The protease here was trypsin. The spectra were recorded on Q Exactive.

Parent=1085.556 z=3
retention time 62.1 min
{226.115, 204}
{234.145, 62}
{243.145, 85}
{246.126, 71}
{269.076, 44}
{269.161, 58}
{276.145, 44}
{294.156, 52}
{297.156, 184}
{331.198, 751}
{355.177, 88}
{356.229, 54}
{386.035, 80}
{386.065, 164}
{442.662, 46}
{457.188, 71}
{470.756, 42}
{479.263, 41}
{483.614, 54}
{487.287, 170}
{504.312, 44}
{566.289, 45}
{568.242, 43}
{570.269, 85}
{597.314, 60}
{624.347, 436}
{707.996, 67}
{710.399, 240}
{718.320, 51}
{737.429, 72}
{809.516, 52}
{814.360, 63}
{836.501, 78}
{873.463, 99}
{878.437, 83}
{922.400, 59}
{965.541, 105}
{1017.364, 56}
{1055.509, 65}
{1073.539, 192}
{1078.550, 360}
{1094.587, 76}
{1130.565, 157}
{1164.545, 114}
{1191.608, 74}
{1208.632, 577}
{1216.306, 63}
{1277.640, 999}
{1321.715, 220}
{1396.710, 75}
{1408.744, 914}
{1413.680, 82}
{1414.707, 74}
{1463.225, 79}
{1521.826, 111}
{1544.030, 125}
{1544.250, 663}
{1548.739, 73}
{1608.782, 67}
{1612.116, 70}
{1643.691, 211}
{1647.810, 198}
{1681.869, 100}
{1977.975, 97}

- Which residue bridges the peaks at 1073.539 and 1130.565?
  The gap equals 57.026 and corresponds to glycine (G), which has a residue mass of 57.021.

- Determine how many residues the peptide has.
  The peptide has 31 residues.

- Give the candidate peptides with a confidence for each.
  IGGKPAWYAEGFPGAAC[Carbamidomethyl]ISINEEVIHGVPSK
Certainty: 0.90

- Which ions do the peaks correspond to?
  234.145  y2
331.198  y3
487.287  y5
624.347  y6
737.429  y7
836.501  y8
965.541  y9
1094.587  y10
1208.632  y11
1321.715  y12
1408.744  y13
1521.826  y14
1681.869  y15
356.229  b4
710.399  b7
873.463  b8
1073.539  b10
1130.565  b11
1277.640  b12
1413.680  b14-H2O
243.145  internal GGK
294.156  internal HGV
297.156  internal PGAA
355.177  internal PAW
457.188  internal PGAAC[Carbamidomethyl]
479.263  internal EVIH
570.269  internal PGAAC[Carbamidomethyl]I
718.320  internal PAWYAE